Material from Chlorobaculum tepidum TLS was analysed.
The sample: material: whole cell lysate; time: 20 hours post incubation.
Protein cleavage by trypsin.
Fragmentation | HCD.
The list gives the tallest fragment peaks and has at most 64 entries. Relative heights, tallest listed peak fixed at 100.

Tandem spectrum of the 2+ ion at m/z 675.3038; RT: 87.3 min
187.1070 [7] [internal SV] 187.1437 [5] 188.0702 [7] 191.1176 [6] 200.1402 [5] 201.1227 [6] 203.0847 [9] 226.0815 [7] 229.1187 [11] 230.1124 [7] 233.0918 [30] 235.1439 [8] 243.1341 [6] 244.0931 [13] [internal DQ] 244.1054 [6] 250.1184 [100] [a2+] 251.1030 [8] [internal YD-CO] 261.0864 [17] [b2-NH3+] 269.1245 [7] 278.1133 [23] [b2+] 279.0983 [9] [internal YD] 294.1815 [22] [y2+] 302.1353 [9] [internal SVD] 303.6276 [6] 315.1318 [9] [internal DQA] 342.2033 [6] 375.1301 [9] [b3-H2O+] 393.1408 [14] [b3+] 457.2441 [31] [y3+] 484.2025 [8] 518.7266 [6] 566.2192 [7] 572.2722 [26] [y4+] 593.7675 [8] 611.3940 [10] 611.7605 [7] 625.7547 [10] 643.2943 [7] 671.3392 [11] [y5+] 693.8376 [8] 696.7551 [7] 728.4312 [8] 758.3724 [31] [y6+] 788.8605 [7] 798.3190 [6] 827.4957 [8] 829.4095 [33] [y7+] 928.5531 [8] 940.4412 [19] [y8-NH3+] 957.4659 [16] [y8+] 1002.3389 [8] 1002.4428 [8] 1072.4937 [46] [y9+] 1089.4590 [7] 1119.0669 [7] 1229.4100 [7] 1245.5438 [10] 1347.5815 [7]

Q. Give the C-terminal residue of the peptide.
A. K (lysine).

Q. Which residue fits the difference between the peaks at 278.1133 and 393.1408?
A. The observed gap, 115.0275, agrees with the residue mass of aspartate (D), 115.0269.

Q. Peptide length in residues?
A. Residue count: 11.

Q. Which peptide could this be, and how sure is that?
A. NYDQASVDYFK
Confidence: high, 99%

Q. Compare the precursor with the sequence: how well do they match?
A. Against the calculated m/z of 675.3040, the error is -0.4 ppm.

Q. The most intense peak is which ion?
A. That's a2+ at m/z 250.1184, in other words the first 2 residues (NY), charge 1+, minus CO.